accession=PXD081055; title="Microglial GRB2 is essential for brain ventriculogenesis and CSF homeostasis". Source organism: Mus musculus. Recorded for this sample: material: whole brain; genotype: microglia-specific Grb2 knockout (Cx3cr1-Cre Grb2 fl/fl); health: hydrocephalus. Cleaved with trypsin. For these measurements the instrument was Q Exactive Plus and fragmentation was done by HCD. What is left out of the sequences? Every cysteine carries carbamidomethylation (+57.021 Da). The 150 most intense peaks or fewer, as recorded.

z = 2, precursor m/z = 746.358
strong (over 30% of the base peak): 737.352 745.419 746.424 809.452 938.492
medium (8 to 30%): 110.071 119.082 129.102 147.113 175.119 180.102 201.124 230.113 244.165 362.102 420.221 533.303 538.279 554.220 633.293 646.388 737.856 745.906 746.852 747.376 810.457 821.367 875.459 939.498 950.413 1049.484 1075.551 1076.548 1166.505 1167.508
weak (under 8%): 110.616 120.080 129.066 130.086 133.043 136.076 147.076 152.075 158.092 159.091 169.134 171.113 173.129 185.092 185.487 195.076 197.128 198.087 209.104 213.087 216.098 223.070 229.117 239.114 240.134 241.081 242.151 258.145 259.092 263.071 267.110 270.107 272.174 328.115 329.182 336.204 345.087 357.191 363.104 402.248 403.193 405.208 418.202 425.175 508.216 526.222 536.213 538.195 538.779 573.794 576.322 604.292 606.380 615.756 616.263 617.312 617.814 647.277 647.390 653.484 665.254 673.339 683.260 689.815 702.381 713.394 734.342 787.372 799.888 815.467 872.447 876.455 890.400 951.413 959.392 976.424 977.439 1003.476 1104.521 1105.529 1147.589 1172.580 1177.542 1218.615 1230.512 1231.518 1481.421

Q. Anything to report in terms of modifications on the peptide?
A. No.

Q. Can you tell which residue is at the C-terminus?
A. R, arginine.

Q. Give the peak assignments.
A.
175.119 → y1 +R
420.221 → y4 +SAS
533.303 → y5 +L
646.388 → y6 +L
809.452 → y7 +Y
938.492 → y8 +E
1075.551 → y9 +H
538.279 → y9²⁺
573.794 → y10²⁺ +A
617.312 → y11²⁺ +S
259.092 → b2 +EE
554.220 → b5 +SAH
683.260 → b6 +E
158.092 → y1-NH3
403.193 → y4-NH3
241.081 → b2-H2O
328.115 → b3-H2O
536.213 → b5-H2O
665.254 → b6-H2O
526.222 → a5
737.352 → prec-H2O²⁺
173.129 → int(LS-CO)
201.124 → int(LS)
209.104 → int(AH)
239.114 → int(HE-CO)
267.110 → int(HE)
425.175 → int(ESAH)
110.071 → Imm-H
136.076 → Imm-Y
538.779 → y9²⁺ isotope
617.814 → y11²⁺ isotope
647.390 → y6 isotope
737.856 → prec-H2O²⁺ isotope
810.457 → y7 isotope
939.498 → y8 isotope
1076.548 → y9 isotope

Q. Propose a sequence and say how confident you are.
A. EESAHEYLLSASR
Probability: 99%

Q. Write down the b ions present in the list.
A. b2, b5 and b6.

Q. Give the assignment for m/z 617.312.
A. The peak at m/z 617.312 belongs to y11²⁺, i.e. the last 11 residues (SAHEYLLSASR), charge 2+.